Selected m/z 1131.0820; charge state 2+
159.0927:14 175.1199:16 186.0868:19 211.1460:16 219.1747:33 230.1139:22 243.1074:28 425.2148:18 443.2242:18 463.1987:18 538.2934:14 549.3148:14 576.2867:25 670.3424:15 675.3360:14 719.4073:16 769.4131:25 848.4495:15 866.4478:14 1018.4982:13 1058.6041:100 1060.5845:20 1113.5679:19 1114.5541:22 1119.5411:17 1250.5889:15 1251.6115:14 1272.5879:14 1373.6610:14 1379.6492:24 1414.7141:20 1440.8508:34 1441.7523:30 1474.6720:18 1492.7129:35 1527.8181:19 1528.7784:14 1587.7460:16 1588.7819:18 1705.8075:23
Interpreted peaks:
m/z 1018.4982: y9+
m/z 1119.5411: y10+ +T
m/z 1250.5889: y11+ +M
m/z 1379.6492: y12+ +E
m/z 1492.7129: y13+ +L
m/z 1705.8075: y15+ +NV
m/z 186.0868: b2+ +[Carbamidomethyl]-GA
m/z 243.1074: b3+ +G
m/z 443.2242: b5+ +VT
m/z 670.3424: b7+ +LN
m/z 769.4131: b8+ +V
m/z 1474.6720: y13-H2O+
m/z 425.2148: b5-H2O+
m/z 538.2934: b6-H2O+
Sequences that fit:
* [Carbamidomethyl]-GAGVTLNVLEMTSEDLENALK [0.70]

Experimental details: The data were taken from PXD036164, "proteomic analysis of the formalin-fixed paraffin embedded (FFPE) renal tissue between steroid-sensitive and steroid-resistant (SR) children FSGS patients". Species of origin: Homo sapiens. Recorded for this sample: material: kidney biopsy, formalin-fixed paraffin-embedded; clinical group: focal segmental glomerulosclerosis (children). Proteins were digested with trypsin. Instrument = Q Exactive HF; fragmentation = HCD.